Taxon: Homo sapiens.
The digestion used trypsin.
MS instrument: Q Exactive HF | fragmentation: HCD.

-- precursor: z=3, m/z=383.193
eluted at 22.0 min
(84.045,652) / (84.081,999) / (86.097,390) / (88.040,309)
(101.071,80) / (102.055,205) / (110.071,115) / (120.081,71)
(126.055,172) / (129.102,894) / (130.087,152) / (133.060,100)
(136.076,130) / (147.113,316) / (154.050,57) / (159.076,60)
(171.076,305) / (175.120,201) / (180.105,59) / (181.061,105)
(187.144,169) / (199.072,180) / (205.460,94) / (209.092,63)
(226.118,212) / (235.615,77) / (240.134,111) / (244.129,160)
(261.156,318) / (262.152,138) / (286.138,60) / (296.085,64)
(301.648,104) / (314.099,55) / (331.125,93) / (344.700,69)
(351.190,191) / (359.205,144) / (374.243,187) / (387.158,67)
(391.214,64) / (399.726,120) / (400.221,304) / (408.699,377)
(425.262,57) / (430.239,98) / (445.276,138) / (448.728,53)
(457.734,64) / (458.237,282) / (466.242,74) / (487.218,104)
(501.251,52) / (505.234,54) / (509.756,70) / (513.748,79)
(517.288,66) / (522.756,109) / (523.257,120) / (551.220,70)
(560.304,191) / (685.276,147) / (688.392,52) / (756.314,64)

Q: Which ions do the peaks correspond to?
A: 147.113 is y1 +K | 261.156 is y2 +N | 374.243 is y3 +L | 445.276 is y4 +A | 560.304 is y5 +D | 688.392 is y6 +K | 344.700 is y6++ | 466.242 is y8++ +DQ | 509.756 is y9++ +S | 129.102 is y1-H2O | 130.087 is y1-NH3 | 244.129 is y2-NH3 | 399.726 is y7-H2O++ | 400.221 is y7-NH3++ | 457.734 is y8-NH3++ | 501.251 is y9-NH3++ | 199.072 is b2-H2O | 314.099 is b3-H2O | 685.276 is b6-H2O | 756.314 is b7-H2O | 102.055 is a1 | 331.125 is internal-SDQ | 84.045 is immonium E-H2O | 84.081 is immonium K-NH3 | 86.097 is immonium L/I | 88.040 is immonium D | 101.071 is immonium Q

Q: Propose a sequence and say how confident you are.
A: {"ESDQKDALNK": 0.99}